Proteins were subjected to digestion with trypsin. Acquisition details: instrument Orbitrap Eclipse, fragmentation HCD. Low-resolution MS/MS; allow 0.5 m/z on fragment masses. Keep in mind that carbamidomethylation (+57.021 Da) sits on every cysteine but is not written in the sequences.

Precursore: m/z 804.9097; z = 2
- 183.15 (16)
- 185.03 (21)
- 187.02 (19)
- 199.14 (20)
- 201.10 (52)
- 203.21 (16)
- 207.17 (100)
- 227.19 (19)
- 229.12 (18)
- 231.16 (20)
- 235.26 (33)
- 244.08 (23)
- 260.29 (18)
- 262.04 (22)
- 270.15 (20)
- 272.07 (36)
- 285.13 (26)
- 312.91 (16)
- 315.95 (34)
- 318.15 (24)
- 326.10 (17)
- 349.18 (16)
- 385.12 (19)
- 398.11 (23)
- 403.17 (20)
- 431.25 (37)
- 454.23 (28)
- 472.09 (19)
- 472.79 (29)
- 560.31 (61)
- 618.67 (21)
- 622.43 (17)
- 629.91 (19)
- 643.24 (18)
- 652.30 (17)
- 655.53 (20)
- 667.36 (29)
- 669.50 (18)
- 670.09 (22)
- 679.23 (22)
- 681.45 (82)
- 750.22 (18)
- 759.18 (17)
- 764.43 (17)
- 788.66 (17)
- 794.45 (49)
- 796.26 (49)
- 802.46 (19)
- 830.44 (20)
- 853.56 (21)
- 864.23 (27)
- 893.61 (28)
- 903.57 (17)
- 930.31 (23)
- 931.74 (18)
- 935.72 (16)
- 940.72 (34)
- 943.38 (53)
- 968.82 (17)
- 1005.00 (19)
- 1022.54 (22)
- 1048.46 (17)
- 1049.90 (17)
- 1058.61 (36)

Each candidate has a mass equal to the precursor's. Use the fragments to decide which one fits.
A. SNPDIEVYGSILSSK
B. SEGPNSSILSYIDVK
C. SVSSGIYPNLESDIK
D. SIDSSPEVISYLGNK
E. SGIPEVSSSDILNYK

Final answer: D, SIDSSPEVISYLGNK. Matched b and y ions by option: 1 for A, 0 for B, 2 for C, 11 for D and 1 for E.

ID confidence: 99%
Marked peaks: 183.15 b2-H2O, 201.10 b2, 244.08 y2-NH3, 318.15 y3, 385.12 b4-H2O, 403.17 b4, 431.25 y4, 560.31 y10^2, 681.45 y6, 794.45 y7, 796.26 prec-H2O^2, 893.61 y8, 1022.54 y9